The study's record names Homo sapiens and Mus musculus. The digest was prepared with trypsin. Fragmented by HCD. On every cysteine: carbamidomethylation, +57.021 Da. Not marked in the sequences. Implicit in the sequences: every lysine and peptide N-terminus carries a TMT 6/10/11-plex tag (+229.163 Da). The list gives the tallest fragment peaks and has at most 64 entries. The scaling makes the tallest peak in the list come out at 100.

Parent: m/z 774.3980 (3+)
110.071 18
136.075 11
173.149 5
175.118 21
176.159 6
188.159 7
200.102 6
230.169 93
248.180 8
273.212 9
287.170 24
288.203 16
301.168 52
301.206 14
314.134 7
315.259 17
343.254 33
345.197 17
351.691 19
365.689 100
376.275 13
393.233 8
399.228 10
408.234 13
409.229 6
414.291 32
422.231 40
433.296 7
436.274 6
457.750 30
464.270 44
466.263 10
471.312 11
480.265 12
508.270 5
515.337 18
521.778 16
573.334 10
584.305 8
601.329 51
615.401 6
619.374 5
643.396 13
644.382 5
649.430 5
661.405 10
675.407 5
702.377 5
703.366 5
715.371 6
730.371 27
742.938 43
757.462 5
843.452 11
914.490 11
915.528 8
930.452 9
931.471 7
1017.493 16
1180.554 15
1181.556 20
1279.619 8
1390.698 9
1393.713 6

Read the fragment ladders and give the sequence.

Taking the precursor at m/z 774.3980 with its charge of 3+, we get a neutral mass of 2320.172 Da.

y ladder from the C-terminus, baseline water + proton = 19.018:
y1 175.118: +156.100 = R
y2 288.203: +113.085 = L/I
y(n) 715.371: +427.168 = an unread stretch
y(n) 1017.493: +302.122 = an unread stretch
y(n) 1180.554: +163.061 = Y
y(n) 1279.619: +99.065 = V
The gap from the last y ion to the whole peptide (MH+) is 1041.56, which corresponds to an unread stretch

b series, N-terminal residue first, counted from a proton (1.007):
b1 301.206: +300.199 = A with the terminal +229.16
b2 464.270: +163.064 = Y
b3 601.329: +137.059 = H
b4 730.371: +129.042 = E
b5 843.452: +113.081 = L/I
b6 914.490: +71.038 = A

Given the precursor mass, the b ion at 914.490 and the y ion at 1279.619 break bonds that are 128.08 apart: Q

So far the sequence reads AYHELAQVY[gap 302.122][gap 427.168]LR, with masses in place of the unread parts. Mass does not tell L from I, so L stands for either.

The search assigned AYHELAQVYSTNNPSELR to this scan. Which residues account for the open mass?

STN accounts for the 302.122 gap (calc. 302.123).
NPSE accounts for the 427.168 gap (calc. 427.170).
The whole peptide comes to 2320.165 Da, against 2320.172 measured.

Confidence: 0.99
Fragment matches:
m/z 110.071: imm. H
m/z 136.075: imm. Y
m/z 175.118: y1
m/z 200.102: int(AQ)
m/z 230.169: tag ion
m/z 273.212: a1
m/z 288.203: y2
m/z 301.168: b3^2+
m/z 301.206: b1
m/z 314.134: int(PSE)
m/z 365.689: b4^2+
m/z 422.231: b5^2+
m/z 436.274: a2
m/z 457.750: b6^2+
m/z 464.270: b2
m/z 521.778: b7^2+
m/z 573.334: a3
m/z 584.305: y5-17
m/z 601.329: b3
m/z 702.377: a4
m/z 715.371: y6
m/z 730.371: b4
m/z 843.452: b5
m/z 914.490: b6
m/z 1017.493: y9
m/z 1180.554: y10
m/z 1181.556: y10 13C
m/z 1279.619: y11